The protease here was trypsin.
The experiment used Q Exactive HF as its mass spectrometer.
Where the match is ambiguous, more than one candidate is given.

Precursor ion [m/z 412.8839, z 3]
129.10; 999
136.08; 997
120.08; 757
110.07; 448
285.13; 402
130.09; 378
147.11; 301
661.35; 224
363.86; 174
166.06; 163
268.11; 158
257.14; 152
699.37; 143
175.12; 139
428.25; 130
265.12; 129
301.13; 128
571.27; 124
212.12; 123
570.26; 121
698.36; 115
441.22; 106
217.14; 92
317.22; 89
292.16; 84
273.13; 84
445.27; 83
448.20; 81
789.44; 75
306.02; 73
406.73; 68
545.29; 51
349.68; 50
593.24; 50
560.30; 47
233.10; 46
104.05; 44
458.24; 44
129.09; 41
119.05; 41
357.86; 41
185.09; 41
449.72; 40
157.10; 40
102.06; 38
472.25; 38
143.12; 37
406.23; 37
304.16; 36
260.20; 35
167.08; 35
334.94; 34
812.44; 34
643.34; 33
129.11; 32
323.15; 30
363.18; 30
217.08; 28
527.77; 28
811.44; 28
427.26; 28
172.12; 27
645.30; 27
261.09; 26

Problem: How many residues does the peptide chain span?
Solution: Residues: 10.

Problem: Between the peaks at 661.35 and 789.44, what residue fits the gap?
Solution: The residue mass of lysine (K) is 128.09, which matches the gap of 128.09.

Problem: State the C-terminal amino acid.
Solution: K, lysine.

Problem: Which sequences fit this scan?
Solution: FHYKTDQGIK
Estimated confidence: 99%

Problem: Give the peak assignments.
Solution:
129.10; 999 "y1-H2O+"
136.08; 997 "imm Y"
120.08; 757 "imm F"
110.07; 448 "imm H"
285.13; 402 "b2+"
130.09; 378 "y1-NH3+"
147.11; 301 "y1+"
661.35; 224 "y6+"
363.86; 174 "y9+++"
166.06; 163 "unknown"
268.11; 158 "unknown"
257.14; 152 "a2+"
699.37; 143 "unknown"
175.12; 139 "unknown"
428.25; 130 "y4-NH3+"
265.12; 129 "unknown"
301.13; 128 "int(HY)"
571.27; 124 "unknown"
212.12; 123 "unknown"
570.26; 121 "unknown"
698.36; 115 "unknown"
441.22; 106 "unknown"
217.14; 92 "unknown"
317.22; 89 "y3+"
292.16; 84 "int(YK)"
273.13; 84 "int(HY-CO)"
445.27; 83 "y4+"
448.20; 81 "b3+"
789.44; 75 "y7+"
306.02; 73 "unknown"
406.73; 68 "unknown"
545.29; 51 "y9++"
349.68; 50 "unknown"
593.24; 50 "unknown"
560.30; 47 "y5+"
233.10; 46 "unknown"
104.05; 44 "unknown"
458.24; 44 "unknown"
129.09; 41 "unknown"
119.05; 41 "unknown"
357.86; 41 "unknown"
185.09; 41 "unknown"
449.72; 40 "unknown"
157.10; 40 "unknown"
102.06; 38 "unknown"
472.25; 38 "unknown"
143.12; 37 "unknown"
406.23; 37 "unknown"
304.16; 36 "unknown"
260.20; 35 "y2+"
167.08; 35 "unknown"
334.94; 34 "unknown"
812.44; 34 "unknown"
643.34; 33 "y6-H2O+"
129.11; 32 "unknown"
323.15; 30 "unknown"
363.18; 30 "unknown"
217.08; 28 "int(TD)"
527.77; 28 "unknown"
811.44; 28 "unknown"
427.26; 28 "y4-H2O+"
172.12; 27 "unknown"
645.30; 27 "unknown"
261.09; 26 "unknown"